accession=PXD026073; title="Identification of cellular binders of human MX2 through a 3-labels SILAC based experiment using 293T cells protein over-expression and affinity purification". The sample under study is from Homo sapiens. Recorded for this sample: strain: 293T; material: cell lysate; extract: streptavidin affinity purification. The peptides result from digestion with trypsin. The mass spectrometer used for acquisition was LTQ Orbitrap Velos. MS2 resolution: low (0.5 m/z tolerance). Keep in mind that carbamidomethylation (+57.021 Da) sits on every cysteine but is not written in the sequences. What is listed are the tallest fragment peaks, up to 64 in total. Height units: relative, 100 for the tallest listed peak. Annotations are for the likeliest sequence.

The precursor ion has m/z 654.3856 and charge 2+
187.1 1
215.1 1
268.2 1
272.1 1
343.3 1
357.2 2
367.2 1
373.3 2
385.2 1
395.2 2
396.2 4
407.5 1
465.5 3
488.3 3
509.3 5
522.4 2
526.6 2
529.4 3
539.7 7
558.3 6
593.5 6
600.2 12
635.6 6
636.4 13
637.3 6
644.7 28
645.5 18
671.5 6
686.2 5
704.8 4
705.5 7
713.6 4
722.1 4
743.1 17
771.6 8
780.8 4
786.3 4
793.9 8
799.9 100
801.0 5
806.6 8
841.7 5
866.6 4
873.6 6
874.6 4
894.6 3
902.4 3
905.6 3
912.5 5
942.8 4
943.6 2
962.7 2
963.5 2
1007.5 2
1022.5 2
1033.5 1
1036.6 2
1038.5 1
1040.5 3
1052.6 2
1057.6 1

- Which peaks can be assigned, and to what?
  396.2  y3
509.3  y4
806.6  y7
686.2  b7
799.9  b8
912.5  b9
1040.5  b10
894.6  b9-H2O
801.0  b8 isotope

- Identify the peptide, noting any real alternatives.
  * ALTSEIALLQSR(+6) (confident)

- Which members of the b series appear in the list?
  b7, b8, b9 and b10.